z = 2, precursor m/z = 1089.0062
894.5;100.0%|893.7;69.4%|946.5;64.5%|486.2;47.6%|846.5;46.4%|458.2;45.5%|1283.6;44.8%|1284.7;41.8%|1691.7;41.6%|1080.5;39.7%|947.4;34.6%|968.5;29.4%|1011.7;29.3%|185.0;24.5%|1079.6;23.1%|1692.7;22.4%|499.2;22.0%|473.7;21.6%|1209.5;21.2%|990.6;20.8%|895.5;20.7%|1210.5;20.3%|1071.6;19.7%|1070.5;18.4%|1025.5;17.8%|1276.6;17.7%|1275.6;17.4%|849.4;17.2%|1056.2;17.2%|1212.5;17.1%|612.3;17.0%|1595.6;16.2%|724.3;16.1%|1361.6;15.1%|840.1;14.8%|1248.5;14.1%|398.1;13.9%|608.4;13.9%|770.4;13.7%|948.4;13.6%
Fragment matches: 486.2 [b4]; 846.5 [y15^2]; 458.2 [a4]; 1691.7 [y15]; 968.5 [y8]; 1692.7 [y15 M+1]; 499.2 [y4]; 1209.5 [b11]; 1210.5 [b11 M+1]; 849.4 [b8-NH3]; 1212.5 [y10]; 612.3 [y5]; 840.1 [b15^2]; 398.1 [y3]
Proposed peptide: YGQHPPDAVDEPQMLTNEK[Label:13C(6)15N(2)] (very strong)
Modifications: a heavy SILAC label on K19 | Intensity explained: 34% | Cleavages seen: 6 of 18 | Organism: Homo sapiens | Observed mass: 2175.998 Da

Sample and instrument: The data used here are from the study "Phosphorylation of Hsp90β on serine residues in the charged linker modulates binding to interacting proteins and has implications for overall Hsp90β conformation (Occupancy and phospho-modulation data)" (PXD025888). Taxonomy: Homo sapiens. The spectra were recorded on Orbitrap Fusion. The fragment scans are low resolution (about ±0.5 m/z).